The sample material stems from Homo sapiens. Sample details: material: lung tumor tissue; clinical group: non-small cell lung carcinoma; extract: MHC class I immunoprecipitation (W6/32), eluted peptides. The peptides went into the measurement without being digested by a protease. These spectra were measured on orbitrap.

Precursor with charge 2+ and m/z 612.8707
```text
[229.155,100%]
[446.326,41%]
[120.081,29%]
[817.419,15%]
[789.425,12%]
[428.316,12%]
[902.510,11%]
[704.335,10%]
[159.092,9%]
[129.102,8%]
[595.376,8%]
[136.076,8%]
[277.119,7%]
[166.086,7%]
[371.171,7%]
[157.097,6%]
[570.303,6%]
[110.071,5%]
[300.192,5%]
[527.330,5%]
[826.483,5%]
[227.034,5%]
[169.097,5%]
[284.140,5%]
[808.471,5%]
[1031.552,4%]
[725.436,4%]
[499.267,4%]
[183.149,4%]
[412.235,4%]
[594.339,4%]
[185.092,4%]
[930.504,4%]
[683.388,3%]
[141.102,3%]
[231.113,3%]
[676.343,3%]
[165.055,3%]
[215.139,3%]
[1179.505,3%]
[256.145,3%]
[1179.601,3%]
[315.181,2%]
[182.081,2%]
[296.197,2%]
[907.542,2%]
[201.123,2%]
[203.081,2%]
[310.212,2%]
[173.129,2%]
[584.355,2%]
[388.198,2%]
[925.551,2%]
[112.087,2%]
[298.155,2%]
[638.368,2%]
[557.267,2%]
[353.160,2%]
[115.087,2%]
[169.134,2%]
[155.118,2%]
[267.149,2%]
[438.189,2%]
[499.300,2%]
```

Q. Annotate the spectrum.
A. y2+ +PL at 229.16 | y3+ +A at 300.19 | b2+ +SP at 185.09 | b3+ +W at 371.17 | b4+ +K at 499.27 | b6+ +IL at 725.44 | b7+ +T at 826.48 | b8+ +V at 925.55 | y6-H2O+ at 595.38 | b3-H2O+ at 353.16 | b5-H2O+ at 594.34 | b7-H2O+ at 808.47 | b8-H2O+ at 907.54 | a2+ at 157.10 | int(PWK) at 412.24 | immonium W at 159.09

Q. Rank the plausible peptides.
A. SPWKILTVAPL
ID confidence: 0.99